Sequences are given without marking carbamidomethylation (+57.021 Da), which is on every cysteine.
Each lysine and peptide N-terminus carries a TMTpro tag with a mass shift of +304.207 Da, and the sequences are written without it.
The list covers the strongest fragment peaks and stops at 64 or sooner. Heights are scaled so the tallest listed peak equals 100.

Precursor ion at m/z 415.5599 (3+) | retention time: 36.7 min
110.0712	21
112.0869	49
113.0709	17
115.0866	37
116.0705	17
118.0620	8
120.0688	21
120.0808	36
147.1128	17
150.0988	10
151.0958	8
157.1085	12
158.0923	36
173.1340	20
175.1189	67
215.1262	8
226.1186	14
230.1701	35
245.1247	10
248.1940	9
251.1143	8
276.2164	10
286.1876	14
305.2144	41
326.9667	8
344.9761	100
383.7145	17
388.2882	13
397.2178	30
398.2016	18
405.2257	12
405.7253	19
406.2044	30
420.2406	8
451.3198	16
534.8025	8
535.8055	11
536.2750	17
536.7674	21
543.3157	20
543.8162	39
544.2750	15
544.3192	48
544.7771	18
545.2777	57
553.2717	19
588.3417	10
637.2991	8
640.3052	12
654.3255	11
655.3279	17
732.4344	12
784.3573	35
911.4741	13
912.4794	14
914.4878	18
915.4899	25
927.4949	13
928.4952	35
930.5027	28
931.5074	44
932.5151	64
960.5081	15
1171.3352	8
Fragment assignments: y1 175.12; y4 406.20; y5 553.27; y6 640.31; y8 784.36; b5^2 420.24; y1-18 157.11; y1-17 158.09; y2-17 245.12; b3-17 588.34; imm(R-17) 112.09; imm(F) 120.08; whole tag 305.21
Proposed peptide: RGSSFGSSR
Confidence: 99%
Elemental formula: C45[13C]7H86N16[15N]2O17 | Share of listed intensity explained: 25% | Backbone bonds with an ion: 5 of 8 | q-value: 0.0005 | Taxon: Homo sapiens | Neutral mass: 1243.658 Da

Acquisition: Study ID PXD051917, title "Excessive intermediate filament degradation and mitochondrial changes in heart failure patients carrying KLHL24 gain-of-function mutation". Sample source (organism): Homo sapiens. Digestion protease: trypsin. Precursors were fragmented using HCD; instrument: Orbitrap Exploris 480.